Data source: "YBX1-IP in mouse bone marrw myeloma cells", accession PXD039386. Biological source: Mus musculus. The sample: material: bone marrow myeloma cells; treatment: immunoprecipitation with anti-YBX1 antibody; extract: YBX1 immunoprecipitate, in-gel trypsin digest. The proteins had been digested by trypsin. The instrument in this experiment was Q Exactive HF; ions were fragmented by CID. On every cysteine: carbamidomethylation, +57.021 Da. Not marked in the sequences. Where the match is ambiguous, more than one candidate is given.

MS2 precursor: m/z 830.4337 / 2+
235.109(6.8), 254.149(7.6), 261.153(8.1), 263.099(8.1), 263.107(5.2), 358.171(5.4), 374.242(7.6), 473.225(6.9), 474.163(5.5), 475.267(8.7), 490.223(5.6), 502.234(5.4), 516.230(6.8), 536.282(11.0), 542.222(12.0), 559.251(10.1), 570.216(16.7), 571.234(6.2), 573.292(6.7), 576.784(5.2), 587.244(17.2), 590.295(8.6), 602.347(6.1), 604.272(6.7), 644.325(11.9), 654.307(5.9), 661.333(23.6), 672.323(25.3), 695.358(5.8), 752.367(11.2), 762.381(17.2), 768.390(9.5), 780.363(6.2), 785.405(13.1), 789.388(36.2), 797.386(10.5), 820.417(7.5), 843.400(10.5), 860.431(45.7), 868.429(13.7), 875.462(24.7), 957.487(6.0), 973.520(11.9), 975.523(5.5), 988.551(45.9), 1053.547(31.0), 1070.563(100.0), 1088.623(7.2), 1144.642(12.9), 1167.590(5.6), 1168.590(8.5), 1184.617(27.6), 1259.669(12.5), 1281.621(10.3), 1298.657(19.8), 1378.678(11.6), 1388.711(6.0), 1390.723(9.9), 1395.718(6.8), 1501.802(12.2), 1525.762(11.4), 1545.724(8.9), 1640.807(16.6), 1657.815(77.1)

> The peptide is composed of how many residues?
Peptide length = 15 residues.

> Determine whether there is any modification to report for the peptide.
Yes. Present: deamidation on N5.

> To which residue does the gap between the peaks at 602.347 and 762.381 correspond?
The peaks are 160.034 apart, matching cysteine (C) with carbamidomethylation with residue mass 160.031.

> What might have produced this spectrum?
1. ASLEN[+0.9840]GVLLCDLINK - high, 99%

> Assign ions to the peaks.
- b3-H2O, 254.149
- y2, 261.153
- y3, 374.242
- int LLCD, 502.234
- b5, 516.230
- y5, 602.347
- a7, 644.325
- b7-H2O, 654.307
- b7, 672.323
- y6, 762.381
- b8-NH3, 768.390
- b8, 785.405
- y7, 875.462
- y8, 988.551
- y10, 1144.642
- y11, 1259.669
- y12, 1388.711
- y13, 1501.802

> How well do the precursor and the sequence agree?
The expected m/z is 830.4347, making the error -1.3 ppm.

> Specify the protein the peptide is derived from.
LIM domain only 7 (Lmo7, A0AAQ4VMW3), residues 37 to 51.